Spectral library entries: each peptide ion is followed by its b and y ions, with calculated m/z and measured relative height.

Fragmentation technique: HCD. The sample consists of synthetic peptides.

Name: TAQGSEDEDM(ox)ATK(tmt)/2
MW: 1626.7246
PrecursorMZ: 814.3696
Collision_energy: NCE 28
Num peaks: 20
173.092 32 b2+
301.151 35 b3+
358.172 23 b4+
376.276 98 y1+
445.204 6 b5+
477.323 100 y2+
548.361 72 y3+
574.247 14 b6+
664.298 12 y10++
689.274 12 b7+
695.396 37 y4+
728.327 22 y11++
810.423 45 y5+
933.343 7 b9+
939.465 26 y6+
1054.492 35 y7+
1080.379 8 b10+
1183.535 11 y8+
1270.567 7 y9+
1327.589 12 y10+

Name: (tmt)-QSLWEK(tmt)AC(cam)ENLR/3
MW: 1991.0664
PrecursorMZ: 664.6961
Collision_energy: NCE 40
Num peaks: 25
175.119 100 y1+
288.203 17 y2+
358.229 67 b1+
402.246 40 y3+
445.261 64 b2+
558.345 67 b3+
560.311 27 y7++
615.866 44 b6++
624.832 9 y8++
651.385 24 b7++
691.319 20 y5+
717.872 26 y9++
731.400 19 b8++
744.424 30 b4+
762.356 32 y6+
774.414 16 y10++
795.921 25 b9++
817.930 34 y11++
852.943 36 b10++
873.467 50 b5+
909.485 29 b11++
1119.614 14 y7+
1248.657 14 y8+
1434.736 12 y9+
1634.852 6 y11+

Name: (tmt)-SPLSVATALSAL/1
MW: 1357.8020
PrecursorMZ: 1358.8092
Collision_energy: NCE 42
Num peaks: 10
132.102 1 y1+
203.139 3 y2+
317.202 100 b1+
414.255 7 b2+
527.339 53 b3+
614.371 100 b4+
713.440 38 b5+
784.477 31 b6+
885.524 16 b7+
956.561 6 b8+

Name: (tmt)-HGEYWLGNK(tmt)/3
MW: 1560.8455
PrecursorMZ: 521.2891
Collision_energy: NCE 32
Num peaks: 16
277.150 6 b3++
330.716 2 y4++
358.682 11 b4++
367.229 5 b1+
376.276 14 y1+
424.251 3 b2+
451.722 16 b5++
490.319 17 y2+
508.264 9 b6++
536.774 4 b7++
547.340 100 y3+
553.293 27 b3+
660.424 23 y4+
716.357 54 b4+
846.503 2 y5+
902.436 21 b5+

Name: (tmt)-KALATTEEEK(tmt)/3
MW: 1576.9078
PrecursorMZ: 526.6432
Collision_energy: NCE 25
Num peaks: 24
253.163 3 y2++
307.215 11 b4++
317.684 5 y3++
357.739 9 b5++
376.276 75 y1+
382.205 7 y4++
408.263 6 b6++
429.302 14 b2+
432.729 14 y5++
472.784 11 b7++
483.253 11 y6++
505.318 81 y2+
518.772 4 y7++
537.306 11 b8++
542.386 35 b3+
601.827 6 b9++
613.423 54 b4+
634.361 100 y3+
714.471 28 b5+
763.404 58 y4+
815.519 11 b6+
864.451 27 y5+
944.561 6 b7+
965.499 6 y6+

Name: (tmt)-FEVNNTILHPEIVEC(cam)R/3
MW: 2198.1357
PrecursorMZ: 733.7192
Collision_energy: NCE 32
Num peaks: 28
175.119 3 y1+
335.150 15 y2+
377.239 2 b1+
451.724 9 y7++
464.192 2 y3+
506.281 6 b2+
520.253 11 y8++
563.261 4 y4+
576.795 2 y9++
605.350 7 b3+
649.359 12 b9++
676.345 9 y5+
719.393 11 b4+
762.406 3 b11++
805.387 6 y6+
818.948 3 b12++
833.435 10 b5+
847.438 1 y14++
868.483 2 b13++
902.440 100 y7+
933.004 5 b14++
934.483 26 b6+
1039.499 21 y8+
1047.567 23 b7+
1152.583 11 y9+
1160.651 28 b8+
1265.667 2 y10+
1297.710 2 b9+

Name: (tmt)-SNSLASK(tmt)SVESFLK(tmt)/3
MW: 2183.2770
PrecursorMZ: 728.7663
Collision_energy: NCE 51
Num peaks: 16
317.202 34 b1+
376.276 52 y1+
431.245 45 b2+
489.360 22 y2+
518.277 100 b3+
573.848 6 b7++
617.364 10 b8++
631.361 63 b4+
636.428 10 y3+
666.898 7 b9++
702.398 54 b5+
723.460 14 y4+
731.419 6 b10++
789.430 25 b6+
852.503 7 y5+
1038.603 4 y7+

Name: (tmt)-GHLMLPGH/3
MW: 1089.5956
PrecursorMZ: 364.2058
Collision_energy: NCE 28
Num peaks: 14
156.077 47 y1+
212.629 16 b2++
213.098 16 y2+
269.171 27 b3++
287.192 10 b1+
310.151 65 y3+
334.691 15 b4++
391.233 6 b5++
423.235 18 y4+
424.251 100 b2+
537.335 23 b3+
554.276 4 y5+
668.375 11 b4+
781.459 3 b5+